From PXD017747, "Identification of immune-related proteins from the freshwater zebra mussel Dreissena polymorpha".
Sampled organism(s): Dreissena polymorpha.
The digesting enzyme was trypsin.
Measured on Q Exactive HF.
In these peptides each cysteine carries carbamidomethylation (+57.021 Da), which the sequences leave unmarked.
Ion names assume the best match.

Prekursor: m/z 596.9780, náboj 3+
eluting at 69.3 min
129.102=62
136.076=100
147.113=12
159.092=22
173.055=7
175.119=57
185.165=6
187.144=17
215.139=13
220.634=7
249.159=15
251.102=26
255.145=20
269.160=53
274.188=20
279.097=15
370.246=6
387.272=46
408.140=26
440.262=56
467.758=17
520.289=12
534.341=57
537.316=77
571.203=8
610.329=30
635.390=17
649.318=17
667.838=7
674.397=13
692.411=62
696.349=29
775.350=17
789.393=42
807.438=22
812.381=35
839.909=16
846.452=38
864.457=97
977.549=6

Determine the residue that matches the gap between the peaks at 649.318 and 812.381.
Gap: 163.063 | Match: tyrosine (Y) | Residue mass: 163.063

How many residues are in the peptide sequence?
A total of 15 residues.

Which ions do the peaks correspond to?
175.119 → y1
274.188 → y2
387.272 → y3
534.341 → y4
635.390 → y5
692.411 → y6
807.438 → y7
864.457 → y8
977.549 → y9
649.318 → b5
812.381 → b6
370.246 → y3-NH3
674.397 → y6-H2O
846.452 → y8-H2O
173.055 → GD internal
251.102 → DY-CO internal
279.097 → DY internal
408.140 → DYE internal
571.203 → DYEY internal
136.076 → immonium Y

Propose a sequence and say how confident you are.
1. LKDYEYLGDGTFLVR [very high, 98%]

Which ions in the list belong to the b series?
b5 and b6.

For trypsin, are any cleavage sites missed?
Yes; the enzyme missed 1, after K2.